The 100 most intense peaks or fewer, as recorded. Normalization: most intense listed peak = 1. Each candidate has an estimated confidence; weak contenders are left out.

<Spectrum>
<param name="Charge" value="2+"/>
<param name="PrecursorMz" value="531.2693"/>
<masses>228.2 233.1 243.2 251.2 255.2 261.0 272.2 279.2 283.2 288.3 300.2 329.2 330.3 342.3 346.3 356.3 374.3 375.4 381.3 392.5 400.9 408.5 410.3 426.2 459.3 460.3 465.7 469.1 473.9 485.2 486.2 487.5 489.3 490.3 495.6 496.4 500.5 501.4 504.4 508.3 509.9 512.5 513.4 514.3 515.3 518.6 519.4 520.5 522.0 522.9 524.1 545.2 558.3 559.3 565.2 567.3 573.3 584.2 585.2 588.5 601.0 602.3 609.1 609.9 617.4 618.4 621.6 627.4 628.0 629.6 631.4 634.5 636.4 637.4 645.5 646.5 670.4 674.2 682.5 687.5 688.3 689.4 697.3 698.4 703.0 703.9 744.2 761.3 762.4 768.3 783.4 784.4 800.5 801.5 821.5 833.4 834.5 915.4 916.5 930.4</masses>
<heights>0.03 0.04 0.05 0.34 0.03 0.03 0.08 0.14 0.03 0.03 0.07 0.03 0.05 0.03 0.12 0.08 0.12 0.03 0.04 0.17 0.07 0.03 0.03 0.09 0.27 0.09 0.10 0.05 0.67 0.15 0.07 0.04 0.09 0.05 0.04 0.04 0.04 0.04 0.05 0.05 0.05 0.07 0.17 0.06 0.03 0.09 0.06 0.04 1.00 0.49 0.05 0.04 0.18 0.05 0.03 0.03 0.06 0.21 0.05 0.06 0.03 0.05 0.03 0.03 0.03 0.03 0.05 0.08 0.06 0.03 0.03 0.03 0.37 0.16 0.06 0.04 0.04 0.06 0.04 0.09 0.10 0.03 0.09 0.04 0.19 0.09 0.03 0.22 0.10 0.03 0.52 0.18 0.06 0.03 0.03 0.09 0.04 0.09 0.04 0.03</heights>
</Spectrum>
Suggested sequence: DYFFDKVK (confidence 99%)
Molecular formula: C52H72N10O14
Calculated monoisotopic mass: 1060.5229 Da
Precursor mass error: +1.0 ppm
Share of listed intensity explained: 44%
Precursor neutral mass: 1060.524 Da
Residues the ladder does not order: K6-V7
Fragment ions: y_2-H2O 228.2, a_2 251.2, b_2-H2O 261.0, b_2 279.2, y_3-H2O 356.3, y_3 374.3, y_3 iso1 375.4, y_6 2+ 392.5, b_3 426.2, y_7 2+ 473.9, y_4 489.3, precursor-H2O 2+ 522.0, b_4 573.3, y_5 636.4, y_5 iso1 637.4, b_5 688.3, b_5 iso1 689.4, y_6 783.4, y_6 iso1 784.4, b_7 915.4, b_7 iso1 916.5

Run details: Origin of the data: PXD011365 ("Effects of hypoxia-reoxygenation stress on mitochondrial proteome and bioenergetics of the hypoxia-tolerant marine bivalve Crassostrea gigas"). Sample organism: Magallana gigas. Conditions of this sample: material: gill mitochondria; extract: phosphoprotein-enriched mitochondrial proteins. The digestion used trypsin. The fragment scans are low resolution (about ±0.5 m/z).